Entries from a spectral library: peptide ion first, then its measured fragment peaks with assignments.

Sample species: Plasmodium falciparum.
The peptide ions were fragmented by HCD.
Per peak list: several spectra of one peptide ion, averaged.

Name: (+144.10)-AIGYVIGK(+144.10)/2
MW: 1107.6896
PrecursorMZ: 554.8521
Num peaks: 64
136.08 26 Y immonium
143.10 5
143.11 6
145.11 10 tag ion
169.13 10
272.15 6
274.15 6
289.21 23
291.22 45 y1
348.24 25 y2
386.25 4 b3
399.26 15
400.24 39
401.27 13
402.25 41
404.30 9
405.26 5
416.73 6
417.27 9
419.22 10
419.27 9
421.22 9
422.24 20
461.32 23 y3
476.24 12
478.24 13
492.27 4
493.28 5
494.28 5
502.25 100
504.26 97
506.77 5
507.77 6
520.26 36
521.32 10 a4
522.27 35
545.30 4
547.30 5
549.32 14 b4
560.39 16 y4
564.32 4
573.29 12
575.30 13
580.33 53
582.34 53
599.31 10
601.31 9
617.32 4
619.32 4
648.39 8 b5
651.37 36
653.38 36
722.41 29
724.41 28
780.47 15 y6
785.44 4
813.44 18
815.44 18
833.44 10
835.44 11
850.47 7
852.47 8
893.56 7 y7
964.60 9
Assignment confidence: very strong, 99%

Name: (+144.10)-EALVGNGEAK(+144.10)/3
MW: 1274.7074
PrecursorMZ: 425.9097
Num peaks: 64
110.07 6
127.05 3
129.10 2
136.08 4
137.03 3
141.07 3
145.11 9 tag ion
145.11 4
155.05 3
155.08 3
158.09 3
159.08 5 GE-CO internal
172.07 10 GN internal
175.12 8
184.07 3
187.07 6 GE internal
202.13 4
212.07 3
215.14 2
228.18 4
229.09 4 GNG internal
237.15 2 y3-H2O^2+
238.08 9
246.16 5
246.19 3
256.09 4
266.08 7
274.15 13 b1
277.68 4
284.09 6
287.22 2
289.21 3
291.22 63 y1
295.10 6
301.20 4
313.11 10
317.19 4 a2
331.21 4
341.11 3
345.19 46 b2
360.25 5
362.25 100 y2
393.22 3
417.26 3
428.28 2
430.28 33 a3
440.26 3 b3-H2O
456.27 5
458.27 87 b3
473.29 10 y3-H2O
491.30 7 y3
529.35 6 a4
537.32 7
548.32 11 y4
554.34 2
557.34 20 b4
582.34 4
614.36 13 b5
627.32 3
662.35 3 y5
684.34 5
702.36 5 y6-NH3
705.37 3
706.37 4
Assignment confidence: very strong, 99%

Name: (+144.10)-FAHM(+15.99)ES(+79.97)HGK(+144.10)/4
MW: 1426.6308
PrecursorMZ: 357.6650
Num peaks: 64
110.07 100 H immonium
122.07 2
134.07 1
136.05 2
136.06 4
145.11 16 tag ion
150.07 5
151.10 2
162.07 3
167.08 1
176.08 2
179.09 15
181.11 2
185.09 2
190.06 2
207.09 5
213.09 1
221.10 2
228.18 2
228.65 1
235.64 2
236.64 45
243.15 8 y3^2+
246.19 1
248.14 3
249.15 1
250.64 11 b3^2+
255.15 3
260.14 3
263.15 11
264.10 1
264.18 8 a1
264.62 4
268.81 3
269.15 3
276.66 1
277.66 8 y4-H3PO4^2+
282.11 1
282.65 2
287.01 2
290.13 8
291.22 13 y1
291.48 2
291.66 1
292.16 3
292.18 15 b1
297.49 20
303.49 2
304.67 2
308.14 1
318.12 2
328.18 1
330.23 2 y2-H2O
333.18 9
335.22 3 a2
342.18 1 y5-H3PO4^2+
346.23 2
348.24 54 y2
363.22 9 b2
383.70 4
391.17 4 y5^2+
472.28 4 a3
485.30 2 y3
500.28 3 b3
Assignment confidence: very strong, 99%